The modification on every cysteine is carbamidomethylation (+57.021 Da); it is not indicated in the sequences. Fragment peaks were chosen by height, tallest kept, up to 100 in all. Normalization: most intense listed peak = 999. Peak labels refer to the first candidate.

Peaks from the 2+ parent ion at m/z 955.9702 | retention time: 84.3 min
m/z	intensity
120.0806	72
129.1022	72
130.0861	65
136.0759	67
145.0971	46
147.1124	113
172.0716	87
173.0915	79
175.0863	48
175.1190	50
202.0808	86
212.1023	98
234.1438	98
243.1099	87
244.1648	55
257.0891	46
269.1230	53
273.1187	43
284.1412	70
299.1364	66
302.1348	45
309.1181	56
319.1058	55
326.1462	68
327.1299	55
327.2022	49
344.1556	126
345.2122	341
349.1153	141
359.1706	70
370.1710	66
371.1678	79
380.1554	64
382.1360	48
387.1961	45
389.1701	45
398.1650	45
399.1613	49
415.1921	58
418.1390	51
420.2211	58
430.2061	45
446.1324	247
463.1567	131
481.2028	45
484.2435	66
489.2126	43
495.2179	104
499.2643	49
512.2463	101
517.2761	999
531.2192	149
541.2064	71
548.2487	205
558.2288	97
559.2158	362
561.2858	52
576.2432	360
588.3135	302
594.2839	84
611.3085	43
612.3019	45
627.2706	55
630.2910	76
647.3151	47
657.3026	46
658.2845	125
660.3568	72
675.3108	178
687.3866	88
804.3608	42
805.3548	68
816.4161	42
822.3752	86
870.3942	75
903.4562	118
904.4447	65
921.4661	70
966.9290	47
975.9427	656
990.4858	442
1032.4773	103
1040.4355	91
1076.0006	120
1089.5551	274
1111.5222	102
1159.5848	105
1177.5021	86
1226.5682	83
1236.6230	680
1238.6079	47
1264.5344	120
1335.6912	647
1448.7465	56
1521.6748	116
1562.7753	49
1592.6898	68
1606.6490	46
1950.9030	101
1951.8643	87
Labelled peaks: 147.1124 (y1), 234.1438 (y2), 420.2211 (y3), 517.2761 (y4), 588.3135 (y5), 687.3866 (y6), 816.4161 (y7), 903.4562 (y8), 990.4858 (y9), 1089.5551 (y10), 1236.6230 (y11), 1335.6912 (y12), 202.0808 (b3), 349.1153 (b4), 463.1567 (b5), 576.2432 (b6), 675.3108 (b7), 822.3752 (b8), 129.1022 (y1-H2O), 130.0861 (y1-NH3), 499.2643 (y4-H2O), 399.1613 (b5-CH4SO), 446.1324 (b5-NH3), 512.2463 (b6-CH4SO), 558.2288 (b6-H2O), 559.2158 (b6-NH3), 611.3085 (b7-CH4SO), 657.3026 (b7-H2O), 658.2845 (b7-NH3), 804.3608 (b8-H2O), 805.3548 (b8-NH3), 548.2487 (a6), 647.3151 (a7), 284.1412 (PW internal), 319.1058 (GM(ox)N internal), 327.2022 (NIV internal), 371.1678 (PWS internal), 120.0806 (immonium F)
Candidate: SGGM(ox)NIVFVSSEVAPWSK, 99%
Mods: oxidation on M4; Formula: C85H131N21O27S; Explained intensity: 57%; Cleavages seen: 15 of 17; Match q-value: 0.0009; Source protein: Starch synthase, chloroplastic/amyloplastic (AXG93_1864s1130, A0A176WRS2); Taxon: Marchantia polymorpha; Peptide ends: one end was not made by the enzyme; Order taken from the database: S1-G3

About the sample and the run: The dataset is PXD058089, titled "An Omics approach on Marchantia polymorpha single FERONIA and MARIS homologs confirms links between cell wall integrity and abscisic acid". Taxon: Marchantia polymorpha. The sample: run type: fraction series; material: thallus with rhizoids; pooled conditions: Tak-1, Tak-2, Mpfer-1, Mpmri-1; extract: strong cation exchange fractionation; fraction: SCX fraction 6. Proteolysis was carried out with trypsin. Spectra were acquired by HCD fragmentation; the instrument was Q Exactive Plus.